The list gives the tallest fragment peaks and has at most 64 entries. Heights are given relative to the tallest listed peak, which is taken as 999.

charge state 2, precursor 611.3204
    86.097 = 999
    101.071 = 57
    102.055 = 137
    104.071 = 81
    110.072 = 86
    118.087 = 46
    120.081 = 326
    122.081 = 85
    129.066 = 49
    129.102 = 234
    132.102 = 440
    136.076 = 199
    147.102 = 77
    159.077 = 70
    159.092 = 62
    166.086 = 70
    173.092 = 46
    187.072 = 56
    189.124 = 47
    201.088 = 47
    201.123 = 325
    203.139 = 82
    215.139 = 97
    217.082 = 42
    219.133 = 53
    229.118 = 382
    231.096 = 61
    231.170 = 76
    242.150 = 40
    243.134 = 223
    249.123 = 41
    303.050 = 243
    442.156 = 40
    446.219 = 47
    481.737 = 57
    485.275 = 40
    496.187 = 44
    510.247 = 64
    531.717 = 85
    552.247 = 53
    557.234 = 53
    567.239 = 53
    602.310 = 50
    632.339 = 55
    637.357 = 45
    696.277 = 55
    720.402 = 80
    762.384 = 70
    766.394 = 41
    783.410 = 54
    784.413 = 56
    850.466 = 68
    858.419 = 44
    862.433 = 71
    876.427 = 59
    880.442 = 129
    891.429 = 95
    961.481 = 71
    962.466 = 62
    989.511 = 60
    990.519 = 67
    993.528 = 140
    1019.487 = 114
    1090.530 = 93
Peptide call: VEINEKFTEL
Chance of being right: 98%
Formula: C55H88N12O19
Calculated mass: 1220.6289 Da
Explained intensity: 51%
Backbone bonds with an ion: 5 of 9
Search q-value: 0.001
Organism: Homo sapiens
Order not shown by the fragments: V1-E2, K6-E9
Fragment matches:
    86.097 = 999 imm(L/I)
    101.071 = 57 ?
    102.055 = 137 imm(E)
    104.071 = 81 ?
    110.072 = 86 ?
    118.087 = 46 ?
    120.081 = 326 imm(F)
    122.081 = 85 ?
    129.066 = 49 ?
    129.102 = 234 ?
    132.102 = 440 y1
    136.076 = 199 ?
    147.102 = 77 ?
    159.077 = 70 ?
    159.092 = 62 ?
    166.086 = 70 ?
    173.092 = 46 ?
    187.072 = 56 ?
    189.124 = 47 ?
    201.088 = 47 ?
    201.123 = 325 a2
    203.139 = 82 ?
    215.139 = 97 ?
    217.082 = 42 ?
    219.133 = 53 ?
    229.118 = 382 b2
    231.096 = 61 int TE
    231.170 = 76 ?
    242.150 = 40 ?
    243.134 = 223 y2-18
    249.123 = 41 int FT
    303.050 = 243 ?
    442.156 = 40 ?
    446.219 = 47 ?
    481.737 = 57 ?
    485.275 = 40 int INEK
    496.187 = 44 ?
    510.247 = 64 ?
    531.717 = 85 ?
    552.247 = 53 ?
    557.234 = 53 ?
    567.239 = 53 ?
    602.310 = 50 p-18^2+
    632.339 = 55 ?
    637.357 = 45 y5
    696.277 = 55 ?
    720.402 = 80 ?
    762.384 = 70 ?
    766.394 = 41 y6
    783.410 = 54 ?
    784.413 = 56 ?
    850.466 = 68 ?
    858.419 = 44 ?
    862.433 = 71 y7-18
    876.427 = 59 ?
    880.442 = 129 y7
    891.429 = 95 ?
    961.481 = 71 ?
    962.466 = 62 ?
    989.511 = 60 ?
    990.519 = 67 ?
    993.528 = 140 y8
    1019.487 = 114 ?
    1090.530 = 93 b9

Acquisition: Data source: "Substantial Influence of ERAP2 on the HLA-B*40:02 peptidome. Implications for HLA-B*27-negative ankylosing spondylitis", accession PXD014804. Source species: Homo sapiens. Recorded for this sample: strain: HMy2.C1R transfected with HLA-B*40:02; material: B lymphoblastoid cells; extract: HLA class I-bound peptides (W6/32 immunoaffinity, acid elution). No protease digestion was performed before the peptides were measured. Which instrument and fragmentation? Q Exactive and HCD.